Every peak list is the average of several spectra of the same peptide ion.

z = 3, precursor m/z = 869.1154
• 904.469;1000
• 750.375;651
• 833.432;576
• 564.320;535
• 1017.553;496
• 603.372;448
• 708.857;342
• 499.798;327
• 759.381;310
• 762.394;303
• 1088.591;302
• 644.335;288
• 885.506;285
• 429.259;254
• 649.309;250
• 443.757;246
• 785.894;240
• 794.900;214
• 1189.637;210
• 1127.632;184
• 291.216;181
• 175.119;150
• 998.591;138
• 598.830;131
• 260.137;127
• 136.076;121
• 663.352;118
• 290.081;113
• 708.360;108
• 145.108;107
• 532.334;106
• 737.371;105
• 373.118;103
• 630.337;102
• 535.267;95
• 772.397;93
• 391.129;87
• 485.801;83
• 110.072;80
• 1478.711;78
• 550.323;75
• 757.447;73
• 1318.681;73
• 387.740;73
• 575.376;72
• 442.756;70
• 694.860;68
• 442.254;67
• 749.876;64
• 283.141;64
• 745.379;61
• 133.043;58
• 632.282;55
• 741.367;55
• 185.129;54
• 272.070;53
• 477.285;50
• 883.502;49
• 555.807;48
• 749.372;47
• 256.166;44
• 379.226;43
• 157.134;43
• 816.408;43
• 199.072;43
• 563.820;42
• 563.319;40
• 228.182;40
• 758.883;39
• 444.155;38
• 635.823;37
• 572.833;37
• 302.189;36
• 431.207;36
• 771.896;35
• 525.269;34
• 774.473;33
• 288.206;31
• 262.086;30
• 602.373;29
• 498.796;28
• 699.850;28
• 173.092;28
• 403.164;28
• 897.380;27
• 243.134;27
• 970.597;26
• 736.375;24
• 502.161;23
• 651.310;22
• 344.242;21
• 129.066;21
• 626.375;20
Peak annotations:
ion	m/z
y8	904.469
b11-H2O(2+)	750.375
y7	833.432
b8(2+)	564.320
y9	1017.553
b3	603.372
b10(2+)	708.857
b7(2+)	499.798
b11(2+)	759.381
y6	762.394
y10	1088.591
b9(2+)	644.335
b6	885.506
y5	649.309
b12-H2O(2+)	785.894
b12(2+)	794.900
y11	1189.637
b8	1127.632
y1	175.119
b7	998.591
b1	260.137
EC[Carbamidomethyl] internal	290.081
whole tag	145.108
b2	532.334
C[Carbamidomethyl]ET-H2O internal	373.118
y4	535.267
C[Carbamidomethyl]ET internal	391.129
y13	1478.711
b5	757.447
y12	1318.681
a3	575.376
PGQ internal	283.141
immonium C(cam)	133.043
y5-NH3	632.282
AI internal	185.129
EC[Carbamidomethyl]-H2O internal	272.070
b8-NH3(2+)	555.807
AIA internal	256.166
b5(2+)	379.226
AI-CO internal	157.134
y7-NH3	816.408
b9-NH3(2+)	635.823
b3(2+)	302.189
y3-NH3	431.207
PGQLE internal	525.269
y2	288.206
EC[Carbamidomethyl]-CO internal	262.086
b10-H2O(2+)	699.850
TA internal	173.092
LEC[Carbamidomethyl] internal	403.164
LE internal	243.134
a7	970.597
K[iTRAQ4plex]A internal	344.242
Assignment: [iTRAQ4plex]-DK[iTRAQ4plex]APGQLEC[Carbamidomethyl]ETAIAALNSC[Carbamidomethyl]LR (prob. 99%)
Formula: C103[13C]6H185N31[15N]2O36S2
Calculated mass: 2604.3243 Da
Order not shown by the fragments: P4-G5, S18-C19

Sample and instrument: This one is from Plasmodium falciparum. Ions fragmented via HCD.